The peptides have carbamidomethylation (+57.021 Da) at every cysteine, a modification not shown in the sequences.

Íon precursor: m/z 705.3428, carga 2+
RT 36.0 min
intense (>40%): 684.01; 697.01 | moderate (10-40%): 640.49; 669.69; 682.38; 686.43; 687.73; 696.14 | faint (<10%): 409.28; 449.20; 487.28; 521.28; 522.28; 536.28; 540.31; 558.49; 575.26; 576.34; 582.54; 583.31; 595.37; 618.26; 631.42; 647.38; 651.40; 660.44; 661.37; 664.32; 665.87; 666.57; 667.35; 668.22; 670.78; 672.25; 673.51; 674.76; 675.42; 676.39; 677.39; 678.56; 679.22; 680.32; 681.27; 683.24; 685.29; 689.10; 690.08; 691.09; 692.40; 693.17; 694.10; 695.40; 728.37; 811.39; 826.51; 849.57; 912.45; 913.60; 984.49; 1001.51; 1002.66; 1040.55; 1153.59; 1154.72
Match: [Carbamyl]-GRLQTESGEFSR (prob. 80%) / something else (prob. 20%)
Ions assigned:
- 409.28: y3
- 595.37: y5
- 664.32: y6-H2O
- 682.38: y6
- 683.24: y6 13C
- 696.14: parent-H2O^2
- 728.37: b6
- 811.39: y7
- 912.45: y8
- 913.60: y8 13C
- 984.49: b9-NH3
- 1001.51: b9
- 1002.66: b9 13C
- 1040.55: y9
- 1153.59: y10
- 1154.72: y10 13C

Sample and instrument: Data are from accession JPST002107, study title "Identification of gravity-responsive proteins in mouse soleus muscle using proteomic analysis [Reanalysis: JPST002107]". Taxonomy: Mus musculus. Conditions of this sample: strain: C57BL/6J; material: soleus muscle; treatment: hindlimb unloading. Cleavage enzyme: trypsin. Which instrument? LTQ Orbitrap Elite. Fragment tolerance: 0.5 m/z.